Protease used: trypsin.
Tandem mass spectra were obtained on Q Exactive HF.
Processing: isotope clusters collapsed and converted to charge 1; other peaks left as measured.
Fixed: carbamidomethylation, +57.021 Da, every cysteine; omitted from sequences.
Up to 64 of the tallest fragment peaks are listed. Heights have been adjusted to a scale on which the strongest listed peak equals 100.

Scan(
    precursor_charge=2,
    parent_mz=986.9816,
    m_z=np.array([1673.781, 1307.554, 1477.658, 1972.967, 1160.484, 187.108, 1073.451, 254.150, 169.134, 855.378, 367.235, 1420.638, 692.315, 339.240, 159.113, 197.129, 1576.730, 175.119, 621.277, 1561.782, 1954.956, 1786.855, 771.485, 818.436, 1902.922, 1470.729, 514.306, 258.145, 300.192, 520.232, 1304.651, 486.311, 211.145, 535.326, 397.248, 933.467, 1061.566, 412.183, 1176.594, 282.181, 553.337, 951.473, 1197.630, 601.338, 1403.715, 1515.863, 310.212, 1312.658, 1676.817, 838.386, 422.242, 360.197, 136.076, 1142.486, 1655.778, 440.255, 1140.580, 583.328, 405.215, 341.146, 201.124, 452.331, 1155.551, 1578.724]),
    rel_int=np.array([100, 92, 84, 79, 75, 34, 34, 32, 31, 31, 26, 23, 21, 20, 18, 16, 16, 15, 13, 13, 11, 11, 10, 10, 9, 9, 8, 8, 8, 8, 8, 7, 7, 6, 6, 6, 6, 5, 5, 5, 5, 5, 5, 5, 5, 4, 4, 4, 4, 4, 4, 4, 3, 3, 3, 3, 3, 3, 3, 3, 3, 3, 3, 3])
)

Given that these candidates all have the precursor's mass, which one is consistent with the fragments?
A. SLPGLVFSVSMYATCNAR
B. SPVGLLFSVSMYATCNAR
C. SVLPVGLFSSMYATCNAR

The answer is C.

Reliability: 99%
Assignments: 175.119 -> y1+, 360.197 -> y3+, 520.232 -> y4+, 621.277 -> y5+, 692.315 -> y6+, 855.378 -> y7+, 1073.451 -> y9+, 1160.484 -> y10+, 1307.554 -> y11+, 1420.638 -> y12+, 1477.658 -> y13+, 1576.730 -> y14+, 1673.781 -> y15+, 1786.855 -> y16+, 187.108 -> b2+, 300.192 -> b3+, 397.248 -> b4+, 553.337 -> b6+, 1655.778 -> y15-H2O+, 282.181 -> b3-H2O+, 535.326 -> b6-H2O+, 159.113 -> a2+, 1972.967 -> prec+, 169.134 -> internal PV-CO, 197.129 -> internal PV, 211.145 -> internal LP, 254.150 -> internal PVG, 310.212 -> internal VLP, 367.235 -> internal LPVG, 405.215 -> internal GLFS, 514.306 -> internal PVGLF, 601.338 -> internal PVGLFS, 136.076 -> imm. Y